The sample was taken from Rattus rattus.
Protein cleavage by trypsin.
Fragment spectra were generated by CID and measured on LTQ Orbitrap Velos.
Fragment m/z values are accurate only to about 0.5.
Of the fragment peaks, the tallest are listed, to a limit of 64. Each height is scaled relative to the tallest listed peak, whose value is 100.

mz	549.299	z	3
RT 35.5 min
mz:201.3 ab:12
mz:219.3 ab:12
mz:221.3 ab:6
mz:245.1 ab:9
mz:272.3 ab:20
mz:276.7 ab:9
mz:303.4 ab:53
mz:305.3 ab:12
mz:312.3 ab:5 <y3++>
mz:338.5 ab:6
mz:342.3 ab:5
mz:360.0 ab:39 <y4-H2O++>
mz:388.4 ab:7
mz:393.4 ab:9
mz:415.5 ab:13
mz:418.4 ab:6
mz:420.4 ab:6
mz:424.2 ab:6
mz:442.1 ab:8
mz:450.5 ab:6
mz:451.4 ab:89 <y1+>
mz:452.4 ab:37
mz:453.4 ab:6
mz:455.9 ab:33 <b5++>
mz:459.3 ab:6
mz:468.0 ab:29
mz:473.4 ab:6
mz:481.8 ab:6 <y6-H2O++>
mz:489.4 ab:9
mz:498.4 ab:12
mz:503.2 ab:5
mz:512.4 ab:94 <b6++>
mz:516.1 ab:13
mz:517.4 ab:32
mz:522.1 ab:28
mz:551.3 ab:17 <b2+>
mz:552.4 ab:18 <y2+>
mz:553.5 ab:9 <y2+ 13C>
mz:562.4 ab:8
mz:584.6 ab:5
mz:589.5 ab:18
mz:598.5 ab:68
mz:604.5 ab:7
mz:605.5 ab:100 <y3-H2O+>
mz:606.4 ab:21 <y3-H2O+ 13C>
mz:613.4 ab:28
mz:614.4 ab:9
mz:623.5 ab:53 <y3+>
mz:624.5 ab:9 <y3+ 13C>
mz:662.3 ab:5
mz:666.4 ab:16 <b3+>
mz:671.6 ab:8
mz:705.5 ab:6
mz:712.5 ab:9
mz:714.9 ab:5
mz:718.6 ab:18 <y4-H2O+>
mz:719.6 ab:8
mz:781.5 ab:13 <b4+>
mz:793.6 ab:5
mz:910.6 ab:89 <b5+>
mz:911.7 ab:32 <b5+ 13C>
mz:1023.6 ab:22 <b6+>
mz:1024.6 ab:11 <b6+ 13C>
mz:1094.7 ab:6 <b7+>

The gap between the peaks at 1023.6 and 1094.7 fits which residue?
A difference of 71.1 is observed; it matches alanine (A), residue mass 71.0.

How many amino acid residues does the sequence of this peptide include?
Peptide length = 9 residues.

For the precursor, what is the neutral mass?
1644.875 Da, from (m/z − 1.00728) × 3.

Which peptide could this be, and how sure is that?
(+304.21)-M(+15.99)VDDELATK(+304.21)
Certainty: almost certain

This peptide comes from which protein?
Ac1164 (Pdhx, Q7TQ85, Rattus norvegicus), residues 515 to 523.

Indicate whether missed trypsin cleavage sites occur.
Zero missed sites.